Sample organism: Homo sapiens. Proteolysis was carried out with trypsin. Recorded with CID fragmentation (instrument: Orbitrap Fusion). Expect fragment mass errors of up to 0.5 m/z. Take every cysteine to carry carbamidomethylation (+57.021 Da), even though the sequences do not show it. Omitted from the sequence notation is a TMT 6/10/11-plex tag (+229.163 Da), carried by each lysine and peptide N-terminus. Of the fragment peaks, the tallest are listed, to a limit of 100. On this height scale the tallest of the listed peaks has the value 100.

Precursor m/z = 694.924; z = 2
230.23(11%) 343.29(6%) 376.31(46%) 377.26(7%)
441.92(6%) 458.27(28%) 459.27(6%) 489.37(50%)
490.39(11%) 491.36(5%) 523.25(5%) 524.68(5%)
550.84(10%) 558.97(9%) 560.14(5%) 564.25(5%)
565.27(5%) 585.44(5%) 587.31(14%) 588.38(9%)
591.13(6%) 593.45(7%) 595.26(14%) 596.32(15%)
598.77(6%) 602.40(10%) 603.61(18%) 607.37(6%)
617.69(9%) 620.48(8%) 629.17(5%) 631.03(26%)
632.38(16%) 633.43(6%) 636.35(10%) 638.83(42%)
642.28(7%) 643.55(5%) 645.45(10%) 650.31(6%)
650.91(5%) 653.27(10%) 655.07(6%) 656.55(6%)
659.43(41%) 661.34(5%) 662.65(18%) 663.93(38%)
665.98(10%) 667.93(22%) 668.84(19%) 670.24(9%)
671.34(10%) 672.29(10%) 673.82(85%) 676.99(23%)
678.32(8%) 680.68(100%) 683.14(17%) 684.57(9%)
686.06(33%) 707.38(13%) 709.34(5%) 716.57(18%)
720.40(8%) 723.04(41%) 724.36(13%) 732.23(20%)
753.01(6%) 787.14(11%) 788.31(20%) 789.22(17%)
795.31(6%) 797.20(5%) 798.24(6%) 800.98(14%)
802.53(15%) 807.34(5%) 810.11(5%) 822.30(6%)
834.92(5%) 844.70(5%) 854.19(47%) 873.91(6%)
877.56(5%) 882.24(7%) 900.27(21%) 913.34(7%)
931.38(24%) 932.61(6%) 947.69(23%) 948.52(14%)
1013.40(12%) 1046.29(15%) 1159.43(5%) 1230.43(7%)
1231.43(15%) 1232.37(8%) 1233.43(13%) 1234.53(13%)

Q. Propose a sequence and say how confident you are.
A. LDEEALLK (0.99)

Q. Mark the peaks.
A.
343.29,b1+
376.31,y1+
377.26,y1+ 13C
458.27,b2+
459.27,b2+ 13C
489.37,y2+
490.39,y2+ 13C
585.44,y3-NH3+
587.31,b3+
602.40,y3+
656.55,y4-NH3+
673.82,y4+
686.06,prec-H2O++
716.57,b4+
802.53,y5+
931.38,y6+
1013.40,b7+

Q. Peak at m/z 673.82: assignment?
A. Peak at m/z 673.82, assigned y4+: the last 4 residues (ALLK), charge 1+.